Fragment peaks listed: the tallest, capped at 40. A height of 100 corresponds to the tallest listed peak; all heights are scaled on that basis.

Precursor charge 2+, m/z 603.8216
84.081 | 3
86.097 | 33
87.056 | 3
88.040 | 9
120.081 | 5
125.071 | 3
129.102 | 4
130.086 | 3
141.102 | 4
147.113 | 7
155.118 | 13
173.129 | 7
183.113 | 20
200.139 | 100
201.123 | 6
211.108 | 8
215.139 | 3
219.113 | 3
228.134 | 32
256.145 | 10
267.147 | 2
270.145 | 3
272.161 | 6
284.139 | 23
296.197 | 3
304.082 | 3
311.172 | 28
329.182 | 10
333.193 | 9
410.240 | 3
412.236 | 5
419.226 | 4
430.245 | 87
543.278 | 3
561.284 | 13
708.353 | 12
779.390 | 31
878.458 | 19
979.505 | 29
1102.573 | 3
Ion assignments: 147.113 (y1 +K), 333.193 (y2 +W), 430.245 (y3 +P), 561.284 (y4 +M), 708.353 (y5 +F), 779.390 (y6 +A), 878.458 (y7 +V), 979.505 (y8 +T), 228.134 (b2 +NL), 329.182 (b3 +T), 129.102 (y1-H2O), 130.086 (y1-NH3), 412.236 (y3-H2O), 543.278 (y4-H2O), 211.108 (b2-NH3), 311.172 (b3-H2O), 410.240 (b4-H2O), 87.056 (a1), 200.139 (a2), 173.129 (internal TV-CO), 183.113 (internal TV-H2O), 201.123 (internal TV), 215.139 (internal LT), 219.113 (internal AF), 256.145 (internal PW-CO), 272.161 (internal TVA), 284.139 (internal PW), 419.226 (internal TVAF), 84.081 (Imm-K-NH3), 86.097 (Imm-L/I), 120.081 (Imm-F)
Proposed peptides:
* NLTVAFMPWK (confident)
Modified residues: none; Calculated mass: 1205.6267 Da; Precursor mass error: +1.6 ppm; Residues whose order the peaks leave open: N1-L2

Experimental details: The sample analysed here came from Maribacter sp. MAR_2009_72. Conditions of this sample: strain: MAR_2009_72 (DSM 29384); material: cells; medium: HaHa_100V with 0.3 g/L casamino acids; treatment: galactose; dose: 2 g/L; time: harvest at OD600 0.25. Enzyme: trypsin. Acquisition details: instrument Q Exactive HF, fragmentation HCD.